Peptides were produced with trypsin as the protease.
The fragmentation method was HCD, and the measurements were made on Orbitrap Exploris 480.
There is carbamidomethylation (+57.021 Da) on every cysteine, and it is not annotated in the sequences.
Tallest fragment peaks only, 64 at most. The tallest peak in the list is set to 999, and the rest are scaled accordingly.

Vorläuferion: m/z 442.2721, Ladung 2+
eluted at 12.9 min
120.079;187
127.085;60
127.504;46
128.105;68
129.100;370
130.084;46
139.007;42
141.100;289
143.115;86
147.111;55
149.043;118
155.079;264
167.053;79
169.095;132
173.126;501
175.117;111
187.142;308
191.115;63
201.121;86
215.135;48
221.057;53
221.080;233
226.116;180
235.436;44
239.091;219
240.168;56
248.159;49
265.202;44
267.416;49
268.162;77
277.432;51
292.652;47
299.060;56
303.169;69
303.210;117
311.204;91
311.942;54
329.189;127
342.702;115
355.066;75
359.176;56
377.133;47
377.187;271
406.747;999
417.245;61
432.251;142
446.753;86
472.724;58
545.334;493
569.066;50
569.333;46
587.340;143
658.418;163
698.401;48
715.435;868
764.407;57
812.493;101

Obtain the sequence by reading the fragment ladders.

Precursor neutral mass is 882.530 Da (m/z 442.2721, charge state 2+).

Take water plus a proton (19.018) as the start and read the y series from the C-terminus:
y1 147.111: +128.093 = K
y2 303.210: +156.099 = R
y3 432.251: +129.041 = E
y4 545.334: +113.083 = L/I
y5 658.418: +113.084 = L/I
y6 715.435: +57.017 = G
y7 812.493: +97.058 = P
From the last y ion to the intact peptide (MH+): 71.04 = A

Take a proton (1.007) as the start and read the b series from the N-terminus:
b2 169.095: +168.088 = a gap, perhaps A + P
b3 226.116: +57.021 = G

Answer: the peptide is APGILERK, with calculated mass 882.529 Da. The masses do not tell L from I, so that choice is not read from the ladders.

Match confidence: confident
Assigned peaks: 127.09 (int PG-CO) | 129.10 (y1-H2O) | 130.08 (y1-NH3) | 141.10 (a2) | 147.11 (y1) | 155.08 (int PG) | 169.10 (b2) | 226.12 (b3) | 268.16 (int PGI) | 303.21 (y2) | 406.75 (y7(2+)) | 432.25 (y3) | 545.33 (y4) | 658.42 (y5) | 715.44 (y6) | 812.49 (y7)